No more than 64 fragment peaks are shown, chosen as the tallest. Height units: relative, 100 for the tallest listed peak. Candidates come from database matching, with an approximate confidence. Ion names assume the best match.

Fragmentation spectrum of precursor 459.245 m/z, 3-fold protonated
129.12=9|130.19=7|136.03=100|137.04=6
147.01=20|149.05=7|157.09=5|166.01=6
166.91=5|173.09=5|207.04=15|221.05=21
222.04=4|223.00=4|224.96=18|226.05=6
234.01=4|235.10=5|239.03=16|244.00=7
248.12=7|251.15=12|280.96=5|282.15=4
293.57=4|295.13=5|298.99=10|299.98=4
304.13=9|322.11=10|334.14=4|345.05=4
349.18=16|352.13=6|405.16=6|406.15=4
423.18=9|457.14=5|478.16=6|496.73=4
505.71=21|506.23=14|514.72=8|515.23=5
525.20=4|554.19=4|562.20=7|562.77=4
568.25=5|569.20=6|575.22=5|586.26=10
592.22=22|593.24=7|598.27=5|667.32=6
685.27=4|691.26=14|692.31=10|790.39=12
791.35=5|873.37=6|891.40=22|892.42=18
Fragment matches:
147.01	y1+ +K
248.12	y2+ +T
349.18	y3+ +T
478.16	y4+ +E
592.22	y5+ +N
691.26	y6+ +V
790.39	y7+ +V
891.40	y8+ +T
235.10	b2+ +YA
586.26	b5+ +LHT
293.57	b5++
685.27	b6+ +V
129.12	y1-H2O+
575.22	y5-NH3+
873.37	y8-H2O+
568.25	b5-H2O+
667.32	b6-H2O+
207.04	a2+
136.03	Imm-Y
593.24	y5+ 13C
791.35	y7+ 13C
Rank 1: YALHTVVNETTK
Match probability: 99%
Modifications: none; Molecular formula: C61H98N16O20; Calculated mass: 1374.7143 Da; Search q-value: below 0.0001; Species: Trichodesmium erythraeum; Observed mass: 1374.713 Da; Order not shown by the fragments: Y1-A2, L3-H4

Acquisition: The sample material stems from Trichodesmium erythraeum IMS101. Conditions of this sample: strain: IMS101. Protein digestion was performed with trypsin. The instrument in this experiment was Orbitrap Fusion. Expect fragment mass errors of up to 0.5 m/z.